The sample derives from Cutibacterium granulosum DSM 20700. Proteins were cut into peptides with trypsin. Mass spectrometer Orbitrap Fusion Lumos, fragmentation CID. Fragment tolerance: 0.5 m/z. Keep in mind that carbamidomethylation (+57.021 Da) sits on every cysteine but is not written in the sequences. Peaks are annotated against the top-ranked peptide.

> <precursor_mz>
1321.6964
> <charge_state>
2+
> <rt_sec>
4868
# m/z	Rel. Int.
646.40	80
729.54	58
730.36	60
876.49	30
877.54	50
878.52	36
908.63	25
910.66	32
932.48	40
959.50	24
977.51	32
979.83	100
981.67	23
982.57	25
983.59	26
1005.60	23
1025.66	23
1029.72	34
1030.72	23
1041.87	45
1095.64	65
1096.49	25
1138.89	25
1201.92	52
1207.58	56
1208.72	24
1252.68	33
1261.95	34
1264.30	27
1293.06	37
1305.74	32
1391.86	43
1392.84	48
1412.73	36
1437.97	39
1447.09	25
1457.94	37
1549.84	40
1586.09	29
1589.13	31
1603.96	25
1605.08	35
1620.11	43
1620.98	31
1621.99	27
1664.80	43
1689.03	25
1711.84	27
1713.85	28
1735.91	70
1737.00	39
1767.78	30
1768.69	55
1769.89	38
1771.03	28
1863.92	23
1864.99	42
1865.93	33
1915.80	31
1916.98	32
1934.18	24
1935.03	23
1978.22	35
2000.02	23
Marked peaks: 646.40 [y6], 908.63 [y8], 1207.58 [y11], 1391.86 [y13], 1620.11 [y15], 1005.60 [b9-H2O], 1863.92 [b17-H2O], 979.83 [y9 or y18-H2O^2], 1208.72 [y11+i], 1620.98 [y15+i]
Putative peptide: LEKPQAIENLDAIIDAFDAVMVAR - 0.90
Mods: none
Molecular formula: C117H192N30O37S
Calculated mass: 2641.3785 Da
Intensity explained: 19%
Bonds covered: 5 of 23
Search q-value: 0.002
Residues whose order the peaks leave open: L1-N9, L10-D11, A12-I13, I14-A16, F17-D18, A19-R24